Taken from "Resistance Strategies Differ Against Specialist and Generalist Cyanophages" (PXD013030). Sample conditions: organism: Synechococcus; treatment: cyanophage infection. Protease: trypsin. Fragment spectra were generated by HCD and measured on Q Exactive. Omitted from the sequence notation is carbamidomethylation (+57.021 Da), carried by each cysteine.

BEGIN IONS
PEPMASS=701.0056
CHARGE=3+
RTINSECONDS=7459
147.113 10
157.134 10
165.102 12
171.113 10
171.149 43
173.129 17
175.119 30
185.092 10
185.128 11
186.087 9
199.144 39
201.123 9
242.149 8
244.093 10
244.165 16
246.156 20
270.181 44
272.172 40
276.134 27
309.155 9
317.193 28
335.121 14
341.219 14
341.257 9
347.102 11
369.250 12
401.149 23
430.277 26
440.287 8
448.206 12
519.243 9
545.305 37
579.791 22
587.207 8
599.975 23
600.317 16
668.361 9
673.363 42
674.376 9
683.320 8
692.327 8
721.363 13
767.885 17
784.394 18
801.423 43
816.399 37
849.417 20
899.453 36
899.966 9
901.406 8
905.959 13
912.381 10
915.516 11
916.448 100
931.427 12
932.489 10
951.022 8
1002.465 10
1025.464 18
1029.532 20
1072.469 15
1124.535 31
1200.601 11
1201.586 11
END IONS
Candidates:
* VVAVACDADGNIDQQDLAAR: confident
Modifications: only the fixed ones
Precursor mass error: +2.1 ppm
Matched intensity: 53%
Backbone bonds with an ion: 15 of 19
Residues the ladder does not order: D7-D9, G10-N11
Marked peaks:
  175.12 y1
  246.16 y2
  317.19 y3
  430.28 y4
  545.31 y5
  673.36 y6
  801.42 y7
  916.45 y8
  1029.53 y9
  1200.60 y11
  199.14 b2
  270.18 b3
  369.25 b4
  440.29 b5
  600.32 b6
  901.41 b9
  1072.47 b11
  784.39 y7-17
  171.15 a2
  341.26 a4
  157.13 int(LA-28)
  171.11 int(VA)
  185.13 int(LA)
  242.15 int(AVA)
  244.09 int(DQ)
  341.22 int(VAVA)
  347.10 int(ACD)